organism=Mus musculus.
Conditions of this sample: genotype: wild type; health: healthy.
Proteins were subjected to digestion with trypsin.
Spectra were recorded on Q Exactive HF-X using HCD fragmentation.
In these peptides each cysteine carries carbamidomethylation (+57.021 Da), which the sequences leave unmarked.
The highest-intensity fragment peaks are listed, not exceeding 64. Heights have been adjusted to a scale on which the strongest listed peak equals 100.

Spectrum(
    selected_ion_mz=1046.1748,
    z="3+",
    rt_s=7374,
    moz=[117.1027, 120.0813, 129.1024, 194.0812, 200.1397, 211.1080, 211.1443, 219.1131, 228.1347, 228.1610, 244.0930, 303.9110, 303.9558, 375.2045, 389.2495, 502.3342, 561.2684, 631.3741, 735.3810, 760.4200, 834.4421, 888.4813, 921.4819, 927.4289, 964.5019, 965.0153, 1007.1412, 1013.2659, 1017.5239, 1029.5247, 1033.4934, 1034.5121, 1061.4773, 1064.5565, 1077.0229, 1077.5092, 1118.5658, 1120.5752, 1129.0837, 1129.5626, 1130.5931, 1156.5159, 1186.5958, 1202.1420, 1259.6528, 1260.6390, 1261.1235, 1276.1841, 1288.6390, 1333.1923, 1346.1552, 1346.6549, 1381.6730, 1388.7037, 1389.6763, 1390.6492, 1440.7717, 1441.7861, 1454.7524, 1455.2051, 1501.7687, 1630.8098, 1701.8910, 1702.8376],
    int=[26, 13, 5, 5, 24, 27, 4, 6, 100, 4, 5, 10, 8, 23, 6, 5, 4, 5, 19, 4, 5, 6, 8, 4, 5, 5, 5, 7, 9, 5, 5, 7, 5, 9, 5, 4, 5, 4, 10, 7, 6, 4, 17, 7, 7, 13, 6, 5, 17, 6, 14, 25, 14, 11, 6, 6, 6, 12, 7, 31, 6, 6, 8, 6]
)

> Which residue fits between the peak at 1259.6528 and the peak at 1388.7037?
The observed gap, 129.0509, agrees with the residue mass of glutamate (E), 129.0426.

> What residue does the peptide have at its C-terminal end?
Lysine, i.e. K.

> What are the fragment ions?
120.0813 F immonium; 129.1024 y1-H2O; 200.1397 a2; 211.1080 b2-NH3; 219.1131 int FA; 228.1347 b2; 244.0930 int ADG; 375.2045 b3; 389.2495 y3; 502.3342 y4; 561.2684 b5; 631.3741 y5; 760.4200 y6; 888.4813 y7; 964.5019 y16++; 1017.5239 y8; 1064.5565 y18++; 1120.5752 y19-NH3++; 1129.0837 y19++; 1130.5931 y9; 1186.5958 y20++; 1259.6528 y10; 1288.6390 y22++; 1346.1552 y23++; 1346.6549 y23++ isotope; 1381.6730 y24++; 1388.7037 y11; 1455.2051 y25++; 1501.7687 y12; 1630.8098 y13

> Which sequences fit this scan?
  VQFADGFDEAELLAELEELEQEELNKK (99%)

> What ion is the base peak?
That peak, m/z 228.1347, is b2: the first 2 residues (VQ), charge 1+.

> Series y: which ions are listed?
y3, y4, y5, y6, y7, y8, y9, y10, y11, y12, y13, y16, y18, y19, y20, y22, y23, y24 and y25.

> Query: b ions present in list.
b2, b3 and b5.